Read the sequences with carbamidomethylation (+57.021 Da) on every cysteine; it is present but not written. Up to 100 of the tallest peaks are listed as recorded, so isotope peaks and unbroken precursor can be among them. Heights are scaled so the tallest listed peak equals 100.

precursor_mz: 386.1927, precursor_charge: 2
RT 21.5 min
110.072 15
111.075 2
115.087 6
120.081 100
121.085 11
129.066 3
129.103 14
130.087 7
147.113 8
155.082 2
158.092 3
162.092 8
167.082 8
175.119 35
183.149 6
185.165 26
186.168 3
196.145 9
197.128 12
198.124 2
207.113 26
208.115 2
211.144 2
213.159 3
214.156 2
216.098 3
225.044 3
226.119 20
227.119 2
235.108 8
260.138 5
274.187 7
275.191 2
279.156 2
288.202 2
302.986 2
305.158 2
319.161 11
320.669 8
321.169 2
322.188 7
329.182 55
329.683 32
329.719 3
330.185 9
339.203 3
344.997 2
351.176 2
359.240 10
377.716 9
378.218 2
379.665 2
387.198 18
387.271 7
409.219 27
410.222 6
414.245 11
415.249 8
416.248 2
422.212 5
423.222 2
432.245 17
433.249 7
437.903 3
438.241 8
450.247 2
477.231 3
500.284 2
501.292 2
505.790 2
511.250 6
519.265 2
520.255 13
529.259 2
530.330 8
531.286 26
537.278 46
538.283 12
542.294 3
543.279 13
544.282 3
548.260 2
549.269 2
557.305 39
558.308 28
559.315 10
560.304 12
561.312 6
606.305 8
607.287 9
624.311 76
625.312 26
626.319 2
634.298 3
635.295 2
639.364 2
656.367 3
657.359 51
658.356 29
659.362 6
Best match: FSQSFR (confidence 0.99)
Mods: none; Calculated mass: 770.3711 Da; Intensity explained: 39%; Bond coverage: 5 of 5; Neutral mass: 770.371 Da
Peak identities:
120.081: immonium F
121.085: immonium F M+1
158.092: y1-NH3
175.119: y1
207.113: a2
208.115: a2 M+1
216.098: int SQ
235.108: b2
260.138: y4-H2O++
305.158: y2-NH3
322.188: y2
409.219: y3
410.222: y3 M+1
519.265: y4-H2O
520.255: y4-NH3
537.278: y4
538.283: y4 M+1
606.305: y5-H2O
607.287: y5-NH3
624.311: y5
625.312: y5 M+1
626.319: y5 M+2

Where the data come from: Species of origin: Homo sapiens. Protease: trypsin. The fragments were produced by HCD.